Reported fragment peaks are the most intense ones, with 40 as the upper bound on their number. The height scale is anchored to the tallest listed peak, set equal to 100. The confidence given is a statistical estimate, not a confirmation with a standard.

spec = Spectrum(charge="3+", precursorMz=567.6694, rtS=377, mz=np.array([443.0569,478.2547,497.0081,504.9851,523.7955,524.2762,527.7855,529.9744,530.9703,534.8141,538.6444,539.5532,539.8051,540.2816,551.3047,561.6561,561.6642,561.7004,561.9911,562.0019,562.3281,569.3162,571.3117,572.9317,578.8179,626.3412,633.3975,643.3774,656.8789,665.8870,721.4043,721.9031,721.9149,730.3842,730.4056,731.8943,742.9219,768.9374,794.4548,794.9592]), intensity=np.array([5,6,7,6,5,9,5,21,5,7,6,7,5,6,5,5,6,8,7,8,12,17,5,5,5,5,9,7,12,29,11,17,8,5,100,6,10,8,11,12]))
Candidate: LKEYHRLQSKVTAK - high, 90%
Mods: none; Molecular formula: C76H129N23O21; Calculated mass: 1699.9733 Da; Mass error: +7.7 ppm; Intensity explained: 65%; Backbone bonds with an ion: 4 of 13; Source protein: Argininosuccinate synthase (Ass1, P16460); Residues: 399-412; Taxon: Mus musculus; Precursor neutral mass: 1699.986 Da
Annotation: 730.4056 (y12++), 665.8870 (y11++), 529.9744 (y13+++), 721.9031 (y12-NH3++), 569.3162 (b9-H2O++), 562.3281 (parent-NH3+++ M+1), 656.8789 (y11-H2O++), 794.9592 (y13++ M+1), 721.4043 (y12-H2O++), 794.4548 (y13++), 633.3975 (y6+), 562.0019 (parent-H2O+++ M+1), 768.9374 (b13-H2O++), 561.9911 (parent-NH3+++), 561.6642 (parent-H2O+++)

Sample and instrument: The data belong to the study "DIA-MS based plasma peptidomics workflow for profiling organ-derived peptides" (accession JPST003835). In terms of species, the sample is from Mus musculus. Experimental condition: material: liver; extract: endogenous peptide extract. The peptides went into the measurement without being digested by a protease. MS instrument: timsTOF HT.